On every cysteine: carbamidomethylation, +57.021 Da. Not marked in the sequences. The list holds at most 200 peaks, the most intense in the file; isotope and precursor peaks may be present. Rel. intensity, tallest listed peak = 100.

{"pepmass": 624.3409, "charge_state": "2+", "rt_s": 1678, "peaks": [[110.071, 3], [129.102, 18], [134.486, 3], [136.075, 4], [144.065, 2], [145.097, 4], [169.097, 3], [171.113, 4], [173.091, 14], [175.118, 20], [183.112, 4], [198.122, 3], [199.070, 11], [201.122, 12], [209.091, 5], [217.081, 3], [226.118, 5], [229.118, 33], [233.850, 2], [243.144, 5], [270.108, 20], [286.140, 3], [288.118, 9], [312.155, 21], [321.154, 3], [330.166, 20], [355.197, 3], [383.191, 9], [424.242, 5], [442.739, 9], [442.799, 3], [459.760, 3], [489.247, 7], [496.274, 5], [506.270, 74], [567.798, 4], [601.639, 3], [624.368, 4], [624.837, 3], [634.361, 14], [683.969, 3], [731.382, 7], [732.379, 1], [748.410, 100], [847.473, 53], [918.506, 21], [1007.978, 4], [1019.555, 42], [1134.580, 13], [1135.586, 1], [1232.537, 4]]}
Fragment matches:
| m/z | ion |
|---|---|
| 748.41 | y6 |
| 506.27 | y4 |
| 847.47 | y7 |
| 1019.56 | y9 |
| 229.12 | b2 |
| 312.16 | b3-18 |
| 918.51 | y8 |
| 270.11 | internal DTA-18 |
| 175.12 | y1 |
| 330.17 | b3 |
| 634.36 | y5 |
| 173.09 | internal TA |
| 1134.58 | y10 |
| 201.12 | a2 |
| 199.07 | internal DT-18 |
| 288.12 | internal DTA |
| 383.19 | b4-18 |
| 489.25 | y4-17 |
| 731.38 | y6-17 |
| 424.24 | y7^2 |
| 243.14 | internal NK |
| 171.11 | internal AV |
| 145.10 | internal TA-28 |
| 567.80 | y10^2 |
| 136.08 | Y immonium |
| 459.76 | y8^2 |
| 321.15 | y2-17 |
| 217.08 | internal DT |
| 169.10 | internal PA |
| 732.38 | y6-17 iso1 |
| 1135.59 | y10 iso1 |
Sequence: IDTAVNKPAYR
ID confidence: 0.99
Chemical formula: C55H90N16O17
Calculated monoisotopic mass: 1246.6670 Da
Precursor error: +0.2 ppm
Bond coverage: 8 of 10
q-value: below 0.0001
Stretches of unproven order: P8-Y10

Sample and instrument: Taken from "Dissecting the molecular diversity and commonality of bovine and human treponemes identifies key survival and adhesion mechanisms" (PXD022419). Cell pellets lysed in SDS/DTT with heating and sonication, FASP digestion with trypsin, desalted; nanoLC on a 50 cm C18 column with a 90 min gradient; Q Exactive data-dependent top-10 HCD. Digest: trypsin. For these measurements the instrument was Q Exactive.